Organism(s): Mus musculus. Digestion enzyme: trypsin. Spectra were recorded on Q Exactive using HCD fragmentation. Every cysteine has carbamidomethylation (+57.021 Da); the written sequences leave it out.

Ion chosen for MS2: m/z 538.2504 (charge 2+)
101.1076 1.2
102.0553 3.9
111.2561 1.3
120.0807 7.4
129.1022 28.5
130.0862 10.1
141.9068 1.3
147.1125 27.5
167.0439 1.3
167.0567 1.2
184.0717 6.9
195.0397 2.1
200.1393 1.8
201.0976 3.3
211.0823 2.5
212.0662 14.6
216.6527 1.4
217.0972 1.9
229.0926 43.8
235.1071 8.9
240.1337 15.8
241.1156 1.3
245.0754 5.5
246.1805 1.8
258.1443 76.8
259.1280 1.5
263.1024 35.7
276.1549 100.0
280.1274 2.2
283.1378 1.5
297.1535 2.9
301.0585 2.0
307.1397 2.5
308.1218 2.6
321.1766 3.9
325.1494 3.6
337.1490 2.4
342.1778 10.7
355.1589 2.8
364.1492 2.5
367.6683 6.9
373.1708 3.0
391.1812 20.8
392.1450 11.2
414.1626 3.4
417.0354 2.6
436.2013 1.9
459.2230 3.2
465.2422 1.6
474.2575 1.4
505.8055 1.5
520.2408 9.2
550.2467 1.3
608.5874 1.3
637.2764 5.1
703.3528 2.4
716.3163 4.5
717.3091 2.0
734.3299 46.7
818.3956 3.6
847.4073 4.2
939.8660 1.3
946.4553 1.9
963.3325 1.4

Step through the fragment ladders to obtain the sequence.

The neutral mass of the precursor (m/z 538.2504, 2+) is 1074.486 Da.

y ions read from the C-terminal end; the starting point is water plus a proton (19.018):
y1 147.1125: +128.0947 = K
y3 321.1766: +174.0641 = perhaps S + S
y4 436.2013: +115.0247 = D
y5 550.2467: +114.0454 = N
y6 637.2764: +87.0297 = S
y7 734.3299: +97.0535 = P
y8 847.4073: +113.0774 = L/I
Last y ion to whole peptide (MH+): 228.09 = a gap, perhaps M + P, or N + N

The b ions, taken from the N-terminus, build up from a proton (1.007):
b2 229.0926: +228.0853 = a gap, perhaps M + P, or N + N
b3 342.1778: +113.0852 = L/I

Result: <228.0853>LPSND<174.0641>K, incomplete where a mass is shown. L = Leu or Ile.

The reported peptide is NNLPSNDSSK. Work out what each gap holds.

228.0853: NN, 228.086 by calculation
174.0641: SS, 174.064 by calculation
Peptide mass: 1074.494 Da (calculated).

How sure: good, 90%
Assignments:
147.1125: y(1)
321.1766: y(3)
436.2013: y(4)
550.2467: y(5)
637.2764: y(6)
734.3299: y(7)
367.6683: y(7)++
847.4073: y(8)
229.0926: b(2)
342.1778: b(3)
129.1022: y(1)-H2O
130.0862: y(1)-NH3
716.3163: y(7)-H2O
717.3091: y(7)-NH3
211.0823: b(2)-H2O
212.0662: b(2)-NH3
325.1494: b(3)-NH3
201.0976: a(2)
414.1626: internal-PSND
101.1076: immonium K